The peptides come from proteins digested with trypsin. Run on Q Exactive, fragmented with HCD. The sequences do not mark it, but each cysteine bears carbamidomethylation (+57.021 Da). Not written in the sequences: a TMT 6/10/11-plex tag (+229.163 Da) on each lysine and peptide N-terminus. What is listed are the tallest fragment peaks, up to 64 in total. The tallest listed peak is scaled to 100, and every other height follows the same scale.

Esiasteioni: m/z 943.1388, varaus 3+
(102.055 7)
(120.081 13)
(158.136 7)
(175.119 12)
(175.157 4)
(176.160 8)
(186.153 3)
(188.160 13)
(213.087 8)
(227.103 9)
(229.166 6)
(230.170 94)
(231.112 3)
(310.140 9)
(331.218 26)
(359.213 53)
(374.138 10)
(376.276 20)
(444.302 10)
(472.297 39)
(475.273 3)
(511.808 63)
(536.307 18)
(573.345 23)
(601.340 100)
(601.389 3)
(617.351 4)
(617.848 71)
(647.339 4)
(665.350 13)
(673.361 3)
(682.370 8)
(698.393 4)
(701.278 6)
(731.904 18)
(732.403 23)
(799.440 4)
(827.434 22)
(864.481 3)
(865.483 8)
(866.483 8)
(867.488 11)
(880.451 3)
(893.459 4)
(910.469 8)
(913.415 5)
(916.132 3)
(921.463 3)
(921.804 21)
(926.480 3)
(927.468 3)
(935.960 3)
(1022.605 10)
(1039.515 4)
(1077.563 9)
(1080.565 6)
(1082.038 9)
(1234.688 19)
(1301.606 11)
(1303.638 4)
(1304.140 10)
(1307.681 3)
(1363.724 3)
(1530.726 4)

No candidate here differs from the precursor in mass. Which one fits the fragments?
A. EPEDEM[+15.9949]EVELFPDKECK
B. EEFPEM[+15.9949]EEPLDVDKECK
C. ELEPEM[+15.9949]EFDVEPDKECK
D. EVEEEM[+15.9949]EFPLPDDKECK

Candidate C, ELEPEM[+15.9949]EFDVEPDKECK. Count of matched b and y ions: 9 for A, 8 for B, 17 for C and 8 for D.

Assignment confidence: 99%
Fragment assignments:
102.055  imm(E)
120.081  imm(F)
213.087  PD internal
227.103  EP internal
230.170  cleaved tag
331.218  a1
359.213  b1
374.138  PEM[+15.9949] internal
376.276  y1
444.302  a2
472.297  b2
511.808  y4^2
536.307  y2
573.345  a3
601.340  b3
617.848  y6^2
647.339  y3-18
665.350  y3
673.361  y7-18^2
682.370  y7^2
698.393  b4
731.904  y8^2
732.403  y8^2+i
799.440  a5
827.434  b5
910.469  b6-64
921.804  prec-64^3
927.468  y11^2
1022.605  y4
1039.515  b7-64
1082.038  b14^2
1234.688  y6
1301.606  b9-64
1363.724  y7